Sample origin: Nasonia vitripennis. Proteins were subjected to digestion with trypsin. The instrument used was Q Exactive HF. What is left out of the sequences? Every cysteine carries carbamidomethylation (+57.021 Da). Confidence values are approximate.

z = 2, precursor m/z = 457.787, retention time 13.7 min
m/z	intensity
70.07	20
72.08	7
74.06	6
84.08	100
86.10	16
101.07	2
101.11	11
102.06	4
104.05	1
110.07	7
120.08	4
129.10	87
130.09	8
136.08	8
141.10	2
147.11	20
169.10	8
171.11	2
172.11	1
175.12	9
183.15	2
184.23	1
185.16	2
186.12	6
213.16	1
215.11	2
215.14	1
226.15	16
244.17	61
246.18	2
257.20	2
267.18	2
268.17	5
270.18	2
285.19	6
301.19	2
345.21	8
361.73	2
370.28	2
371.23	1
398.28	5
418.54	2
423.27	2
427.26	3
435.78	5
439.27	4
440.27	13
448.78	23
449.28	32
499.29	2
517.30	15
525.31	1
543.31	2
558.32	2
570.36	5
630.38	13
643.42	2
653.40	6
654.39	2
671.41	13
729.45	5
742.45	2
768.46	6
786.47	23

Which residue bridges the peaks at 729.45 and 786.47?
A residue mass of 57.02, that of glycine (G), matches the observed gap of 57.02.

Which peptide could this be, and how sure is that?
KGVITATPK [0.99]

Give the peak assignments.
[(70.07, "imm(P)"), (72.08, "imm(V)"), (74.06, "imm(T)"), (84.08, "imm(K-NH3)"), (86.10, "imm(L/I)"), (101.11, "a(1)"), (129.10, "y(1)-H2O"), (130.09, "y(1)-NH3"), (147.11, "y(1)"), (169.10, "b(2)-NH3"), (185.16, "internal VI-CO"), (186.12, "b(2)"), (213.16, "internal VI"), (215.14, "internal IT"), (226.15, "y(2)-H2O"), (244.17, "y(2)"), (257.20, "a(3)"), (267.18, "b(3)-H2O"), (268.17, "b(3)-NH3"), (270.18, "internal GVI"), (285.19, "b(3)"), (345.21, "y(3)"), (370.28, "a(4)"), (371.23, "internal GVIT"), (398.28, "b(4)"), (448.78, "prec-H2O++"), (449.28, "prec-NH3++"), (499.29, "y(5)-H2O"), (517.30, "y(5)"), (570.36, "b(6)"), (630.38, "y(6)"), (643.42, "a(7)"), (653.40, "b(7)-H2O"), (654.39, "b(7)-NH3"), (671.41, "b(7)"), (729.45, "y(7)"), (768.46, "b(8)"), (786.47, "y(8)")]

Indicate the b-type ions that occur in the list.
b2, b3, b4, b6, b7 and b8.

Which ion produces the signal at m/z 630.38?
The m/z 630.38 peak is y(6), meaning the last 6 residues (ITATPK), charge 1+.

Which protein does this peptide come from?
DZF domain-containing protein (A0A7M7Q2H5), residues 366 to 374; number of other genes with the same peptide: 10.